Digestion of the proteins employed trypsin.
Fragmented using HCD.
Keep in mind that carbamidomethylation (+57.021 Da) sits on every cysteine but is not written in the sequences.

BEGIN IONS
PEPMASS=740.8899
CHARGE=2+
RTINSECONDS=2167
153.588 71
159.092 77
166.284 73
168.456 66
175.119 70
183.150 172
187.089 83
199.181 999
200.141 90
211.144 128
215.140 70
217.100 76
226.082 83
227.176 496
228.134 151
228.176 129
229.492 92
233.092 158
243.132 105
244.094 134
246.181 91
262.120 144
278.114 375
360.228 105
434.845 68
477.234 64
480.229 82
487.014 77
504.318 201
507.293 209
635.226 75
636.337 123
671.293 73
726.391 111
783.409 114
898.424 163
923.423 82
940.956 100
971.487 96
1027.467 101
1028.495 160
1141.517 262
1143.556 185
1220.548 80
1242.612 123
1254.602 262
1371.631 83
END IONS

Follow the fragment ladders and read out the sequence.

Taking the precursor at m/z 740.8899 with its charge of 2+, we get a neutral mass of 1479.765 Da.

y series | from C-terminus | start H2O + H+ (19.018):
y2 246.181: +227.163 = a mass that would fit K + V
y3 360.228: +114.047 = N
y4 507.293: +147.065 = F
y5 636.337: +129.044 = E
y6 783.409: +147.072 = F
y7 898.424: +115.015 = D
y8 1027.467: +129.043 = E
y9 1141.517: +114.050 = N
y10 1254.602: +113.085 = L/I
Between the last y ion and the whole peptide (MH+): 226.17 = tentatively L/I + L/I

These steps get as far as {226.17}LNEDFEFN{227.163}, leaving the gaps open. Each L may be isoleucine.

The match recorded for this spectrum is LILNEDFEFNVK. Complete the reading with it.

226.17 = LI (calculated 226.168)
227.163 = VK (calculated 227.163)
Calculated mass 1479.761 Da; observed 1479.765 Da.

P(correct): 99%
Fragment matches:
199.181: a(2)
200.141: LN-CO internal
226.082: NE-H2O internal
227.176: b(2)
228.134: LN internal
244.094: NE internal
246.181: y(2)
262.120: FN internal
360.228: y(3)
507.293: y(4)
636.337: y(5)
783.409: y(6)
898.424: y(7)
1027.467: y(8)
1141.517: y(9)
1254.602: y(10)